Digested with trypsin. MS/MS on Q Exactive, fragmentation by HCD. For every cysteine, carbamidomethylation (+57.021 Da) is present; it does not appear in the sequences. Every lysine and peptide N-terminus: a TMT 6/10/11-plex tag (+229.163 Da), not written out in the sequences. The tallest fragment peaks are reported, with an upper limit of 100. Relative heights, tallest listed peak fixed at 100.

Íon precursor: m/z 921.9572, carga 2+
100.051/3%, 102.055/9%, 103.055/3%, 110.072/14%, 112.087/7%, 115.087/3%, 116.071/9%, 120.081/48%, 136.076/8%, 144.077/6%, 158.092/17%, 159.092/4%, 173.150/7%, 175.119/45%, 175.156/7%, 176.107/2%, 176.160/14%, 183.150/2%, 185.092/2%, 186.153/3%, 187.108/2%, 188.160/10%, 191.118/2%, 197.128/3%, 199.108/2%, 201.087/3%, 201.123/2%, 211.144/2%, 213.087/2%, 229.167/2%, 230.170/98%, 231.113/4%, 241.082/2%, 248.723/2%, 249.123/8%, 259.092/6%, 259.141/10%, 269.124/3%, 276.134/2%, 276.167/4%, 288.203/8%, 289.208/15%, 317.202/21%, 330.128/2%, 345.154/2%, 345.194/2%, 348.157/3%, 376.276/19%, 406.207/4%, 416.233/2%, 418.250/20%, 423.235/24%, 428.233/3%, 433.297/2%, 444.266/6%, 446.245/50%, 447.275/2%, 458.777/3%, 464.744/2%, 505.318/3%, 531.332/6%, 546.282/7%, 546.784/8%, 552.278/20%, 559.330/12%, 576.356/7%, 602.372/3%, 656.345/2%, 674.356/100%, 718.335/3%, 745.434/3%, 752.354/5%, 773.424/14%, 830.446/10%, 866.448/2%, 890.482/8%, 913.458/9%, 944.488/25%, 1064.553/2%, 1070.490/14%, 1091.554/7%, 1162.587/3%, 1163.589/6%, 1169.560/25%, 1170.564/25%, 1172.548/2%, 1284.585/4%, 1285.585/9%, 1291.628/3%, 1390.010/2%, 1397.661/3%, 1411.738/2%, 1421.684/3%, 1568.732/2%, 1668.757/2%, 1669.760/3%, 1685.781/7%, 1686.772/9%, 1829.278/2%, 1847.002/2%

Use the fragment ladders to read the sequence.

The neutral mass is 1841.900 Da for the 2+ precursor at m/z 921.9572.

Start at 19.018 (water plus a proton) and follow the y series from the C-terminus:
y1 175.119: +156.101 = R
y2 276.167: +101.048 = T
y3 423.235: +147.068 = F
y4 552.278: +129.043 = E
y6 752.354: +200.076 = a gap, perhaps A + E
y 1070.490: +318.136 = residues not identified by this step
y 1169.560: +99.070 = V
y 1284.585: +115.025 = D
y 1397.661: +113.076 = L/I
From: last y ion; to: whole peptide (MH+); difference: 445.25 = a gap, perhaps D + T, or E + S, after taking off the terminal +229.16

b ions read from the N-terminal end; the starting point is a proton (1.007):
b1 317.202: +316.195 = S with the terminal +229.16
b2 446.245: +129.043 = E
b3 559.330: +113.085 = L/I
b4 674.356: +115.026 = D
b5 773.424: +99.068 = V
b6 830.446: +57.022 = G
b7 944.488: +114.042 = N
b8 1091.554: +147.066 = F
b9 1162.587: +71.033 = A
b10 1291.628: +129.041 = E

Result: SELDVGNFAEEFTR, 1841.900 Da (calculated). Telling L from I takes more than these masses.

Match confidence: near certain
Peak labels: 674.356 is b4; 230.170 is intact tag; 446.245 is b2; 120.081 is imm. F; 175.119 is y1; 1170.564 is y10 M+1; 944.488 is b7; 1169.560 is y10; 423.235 is y3; 317.202 is b1; 418.250 is a2; 552.278 is y4; 158.092 is y1-NH3; 289.208 is a1; 773.424 is b5; 1070.490 is y9; 559.330 is b3; 830.446 is b6; 259.141 is y2-NH3; 102.055 is imm. E; 249.123 is internal FT; 112.087 is imm. R-NH3; 1091.554 is b8; 531.332 is a3; 259.092 is internal EE; 752.354 is y6; 276.167 is y2; 1284.585 is y11; 406.207 is y3-NH3; 231.113 is internal FT-H2O; 201.087 is internal AE; 1291.628 is b10; 428.233 is b2-H2O; 1397.661 is y12; 1162.587 is b9; 745.434 is a5; 348.157 is internal FAE; 241.082 is internal EE-H2O; 656.345 is b4-H2O; 330.128 is internal AEE